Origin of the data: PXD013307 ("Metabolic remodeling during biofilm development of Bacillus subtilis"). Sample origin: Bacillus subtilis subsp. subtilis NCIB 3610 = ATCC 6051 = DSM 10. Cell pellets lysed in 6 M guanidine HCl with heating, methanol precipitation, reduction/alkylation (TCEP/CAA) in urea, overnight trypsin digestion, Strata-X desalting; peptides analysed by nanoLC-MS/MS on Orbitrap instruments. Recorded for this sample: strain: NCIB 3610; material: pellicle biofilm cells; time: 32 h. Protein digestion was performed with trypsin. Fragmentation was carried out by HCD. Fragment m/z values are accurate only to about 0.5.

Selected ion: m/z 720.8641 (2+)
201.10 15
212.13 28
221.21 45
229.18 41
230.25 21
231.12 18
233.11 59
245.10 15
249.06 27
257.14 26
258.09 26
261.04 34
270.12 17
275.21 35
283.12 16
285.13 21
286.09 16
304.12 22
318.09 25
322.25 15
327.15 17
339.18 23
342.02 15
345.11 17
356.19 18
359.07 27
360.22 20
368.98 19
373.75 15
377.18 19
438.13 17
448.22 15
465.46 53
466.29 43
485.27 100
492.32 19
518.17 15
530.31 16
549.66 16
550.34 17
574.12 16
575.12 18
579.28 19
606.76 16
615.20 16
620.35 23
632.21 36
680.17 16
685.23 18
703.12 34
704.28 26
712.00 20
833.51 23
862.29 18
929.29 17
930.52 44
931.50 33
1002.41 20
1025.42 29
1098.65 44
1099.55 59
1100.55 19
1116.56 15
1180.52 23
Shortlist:
1. LFGM(ox)NTEFPLQK, 99%
Mods: oxidation on M4
Chemical formula: C66H101N15O19S
Monoisotopic mass: 1439.7119 Da
Precursor error: +1.2 ppm
Matched intensity: 28%
Bonds covered: 7 of 11
Protein: Probable anti-sigma-M factor YhdL (yhdL, O07581)
Position in protein: 137-148
Species: Bacillus subtilis
Stretches of unproven order: L1-F2, M4-N5, P9-L10, Q11-K12
Fragment assignments: a2 at 233.11 | y2-H2O at 257.14 | y2-NH3 at 258.09 | b2 at 261.04 | y2 at 275.21 | b3 at 318.09 | y4 at 485.27 | b5 at 579.28 | y5-NH3 at 615.20 | y5 at 632.21 | b6 at 680.17 | precursor-H2O(2+) at 712.00 | y7 at 862.29 | y10 at 1180.52